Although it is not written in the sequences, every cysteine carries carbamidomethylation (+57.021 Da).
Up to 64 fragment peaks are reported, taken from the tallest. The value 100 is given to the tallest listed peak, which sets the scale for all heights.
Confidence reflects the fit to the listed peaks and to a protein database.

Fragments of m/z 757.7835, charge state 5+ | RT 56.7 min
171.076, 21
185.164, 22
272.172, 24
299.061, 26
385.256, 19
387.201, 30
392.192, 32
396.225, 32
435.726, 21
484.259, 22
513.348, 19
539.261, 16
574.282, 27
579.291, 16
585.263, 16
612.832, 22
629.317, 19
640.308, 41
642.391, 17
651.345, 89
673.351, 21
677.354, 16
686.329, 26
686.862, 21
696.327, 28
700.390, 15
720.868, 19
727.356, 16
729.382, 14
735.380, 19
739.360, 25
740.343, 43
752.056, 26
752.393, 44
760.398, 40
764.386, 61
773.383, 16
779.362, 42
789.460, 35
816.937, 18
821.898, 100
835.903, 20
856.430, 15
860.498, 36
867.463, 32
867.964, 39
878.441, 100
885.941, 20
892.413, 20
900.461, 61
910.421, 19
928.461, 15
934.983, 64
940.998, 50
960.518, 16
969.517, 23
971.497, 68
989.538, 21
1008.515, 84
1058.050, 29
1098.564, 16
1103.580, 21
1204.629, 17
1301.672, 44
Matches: {"STRYPPPAVESDAADIVFLIDSSEGVRPDGFAHIR": 0.90}
PTMs: none
Chemical formula: C168H258N46O54
Theoretical neutral mass: 3783.8857 Da
Explained intensity: 34%
Bonds covered: 15 of 34
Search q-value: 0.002
Taxon: Homo sapiens
Observed mass: 3783.881 Da
Order taken from the database: S1-A8, S11-A13, A14-D15, G25-D29, G30-R35
Fragment ions:
  878.44 y16 2+
  821.90 y15 2+
  1008.52 y18 2+
  934.98 y17 2+
  764.39 y14 2+
  779.36 b15 2+
  1058.05 y19 2+
  686.33 b13 2+
  969.52 b9
  612.83 y11 2+
  171.08 b2-H2O
  435.73 b8 2+
  835.90 b16 2+
  720.87 y13 2+
  677.35 y12 2+
  1098.56 b10
  700.39 y6

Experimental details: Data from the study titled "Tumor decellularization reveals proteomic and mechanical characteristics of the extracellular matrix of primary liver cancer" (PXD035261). Sampled organism(s): Homo sapiens. The study characterizes the extracellular matrix of primary liver cancers (hepatocellular carcinoma and cholangiocarcinoma) by decellularizing tumor and adjacent liver tissue and profiling the matrix proteome, alongside mechanical testing. Tumor and adjacent non-tumor matrix scaffolds from patients were analyzed by label-free proteomics, some with repeat injections. The proteins underwent trypsin digestion. The spectra come from Orbitrap Fusion Lumos, and fragmentation was by HCD.